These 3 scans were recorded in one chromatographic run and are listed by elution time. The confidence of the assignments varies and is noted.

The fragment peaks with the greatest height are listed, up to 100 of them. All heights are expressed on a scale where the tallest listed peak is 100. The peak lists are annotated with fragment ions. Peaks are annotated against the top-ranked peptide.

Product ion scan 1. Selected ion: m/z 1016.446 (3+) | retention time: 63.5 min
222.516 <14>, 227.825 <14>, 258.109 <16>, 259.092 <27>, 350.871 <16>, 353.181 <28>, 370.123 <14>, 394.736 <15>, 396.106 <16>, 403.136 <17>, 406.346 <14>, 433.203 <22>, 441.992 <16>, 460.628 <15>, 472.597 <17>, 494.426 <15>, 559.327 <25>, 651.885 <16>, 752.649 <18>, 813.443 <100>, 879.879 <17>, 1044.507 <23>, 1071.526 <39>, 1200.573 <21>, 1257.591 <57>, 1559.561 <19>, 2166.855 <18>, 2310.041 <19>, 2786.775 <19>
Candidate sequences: no confident match

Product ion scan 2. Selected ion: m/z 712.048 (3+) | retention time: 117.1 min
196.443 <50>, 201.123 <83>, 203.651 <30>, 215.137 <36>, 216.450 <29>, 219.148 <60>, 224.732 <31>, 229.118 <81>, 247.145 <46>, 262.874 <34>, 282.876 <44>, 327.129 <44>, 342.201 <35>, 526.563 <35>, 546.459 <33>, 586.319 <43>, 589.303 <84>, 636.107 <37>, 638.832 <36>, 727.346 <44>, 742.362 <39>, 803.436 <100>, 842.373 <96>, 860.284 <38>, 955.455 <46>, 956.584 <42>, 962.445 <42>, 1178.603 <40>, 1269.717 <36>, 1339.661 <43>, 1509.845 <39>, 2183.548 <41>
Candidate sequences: no reliable match

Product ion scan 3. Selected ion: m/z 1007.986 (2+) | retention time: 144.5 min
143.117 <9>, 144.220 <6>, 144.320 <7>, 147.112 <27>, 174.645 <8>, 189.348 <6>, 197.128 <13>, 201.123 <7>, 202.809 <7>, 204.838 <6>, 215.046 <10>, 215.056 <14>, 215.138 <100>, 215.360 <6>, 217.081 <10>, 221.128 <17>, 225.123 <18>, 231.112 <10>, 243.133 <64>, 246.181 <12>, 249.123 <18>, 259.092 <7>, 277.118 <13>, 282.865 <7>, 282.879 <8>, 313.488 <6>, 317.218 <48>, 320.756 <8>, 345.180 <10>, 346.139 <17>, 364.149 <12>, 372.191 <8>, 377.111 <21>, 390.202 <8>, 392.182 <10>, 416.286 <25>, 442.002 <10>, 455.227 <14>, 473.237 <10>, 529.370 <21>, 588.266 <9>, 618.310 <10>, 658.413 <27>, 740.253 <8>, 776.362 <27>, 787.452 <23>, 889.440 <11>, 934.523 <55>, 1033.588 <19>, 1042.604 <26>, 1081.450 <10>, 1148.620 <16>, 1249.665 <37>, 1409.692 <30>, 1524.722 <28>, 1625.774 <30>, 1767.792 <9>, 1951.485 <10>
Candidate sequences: no peptide assigned

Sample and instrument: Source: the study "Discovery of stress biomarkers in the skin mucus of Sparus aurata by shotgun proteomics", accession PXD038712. The sample derives from Sparus aurata. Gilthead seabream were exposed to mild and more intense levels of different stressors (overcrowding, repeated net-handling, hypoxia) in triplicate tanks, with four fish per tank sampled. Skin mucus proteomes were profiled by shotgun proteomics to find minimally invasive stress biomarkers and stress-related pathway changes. enzyme=trypsin. Acquired on Q Exactive.